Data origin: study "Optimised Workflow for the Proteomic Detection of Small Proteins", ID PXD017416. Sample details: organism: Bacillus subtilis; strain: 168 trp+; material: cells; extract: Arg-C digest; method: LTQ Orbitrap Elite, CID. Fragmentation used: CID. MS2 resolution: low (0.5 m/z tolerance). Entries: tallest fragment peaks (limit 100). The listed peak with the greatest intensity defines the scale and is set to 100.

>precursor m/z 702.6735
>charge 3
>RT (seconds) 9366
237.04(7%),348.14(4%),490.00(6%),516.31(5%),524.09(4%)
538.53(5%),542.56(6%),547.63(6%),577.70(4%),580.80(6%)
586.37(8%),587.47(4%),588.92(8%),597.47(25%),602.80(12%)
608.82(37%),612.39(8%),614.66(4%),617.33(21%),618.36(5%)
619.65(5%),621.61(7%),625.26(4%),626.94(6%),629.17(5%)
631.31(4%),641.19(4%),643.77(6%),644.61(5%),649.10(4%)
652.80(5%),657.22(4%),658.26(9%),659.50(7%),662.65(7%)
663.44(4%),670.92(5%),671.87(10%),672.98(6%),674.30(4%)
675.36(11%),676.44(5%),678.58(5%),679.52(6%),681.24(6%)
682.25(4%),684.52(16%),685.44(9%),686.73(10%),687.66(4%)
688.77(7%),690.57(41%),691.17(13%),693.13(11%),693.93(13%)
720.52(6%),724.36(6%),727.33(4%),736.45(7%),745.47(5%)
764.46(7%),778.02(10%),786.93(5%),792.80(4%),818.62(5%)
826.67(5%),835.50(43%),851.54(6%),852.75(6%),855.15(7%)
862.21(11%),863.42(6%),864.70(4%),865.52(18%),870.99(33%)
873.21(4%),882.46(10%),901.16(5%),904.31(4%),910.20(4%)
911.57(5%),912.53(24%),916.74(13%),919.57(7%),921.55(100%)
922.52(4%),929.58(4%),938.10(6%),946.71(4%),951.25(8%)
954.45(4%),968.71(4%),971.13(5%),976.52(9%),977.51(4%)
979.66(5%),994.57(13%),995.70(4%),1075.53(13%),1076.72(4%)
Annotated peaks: 516.31 [y4], 608.82 [y16-18^3], 617.33 [y5], 618.36 [y5 13C], 671.87 [b12^2], 764.46 [y6], 778.02 [y13^2], 835.50 [y14^2], 865.52 [y7], 870.99 [y15^2], 912.53 [y16-18^2], 921.55 [y16^2], 976.52 [y8-18], 994.57 [y8], 995.70 [y8 13C]
Putative IDs:
1) TYTAN(deam)DM(ox)KGIETFTEVLR (98%)
Mods: deamidation on N5 and oxidation on M7; Calculated mass: 2104.9987 Da; Order not fixed by the main ion series: T1-Y2, D6-I10, E15-R18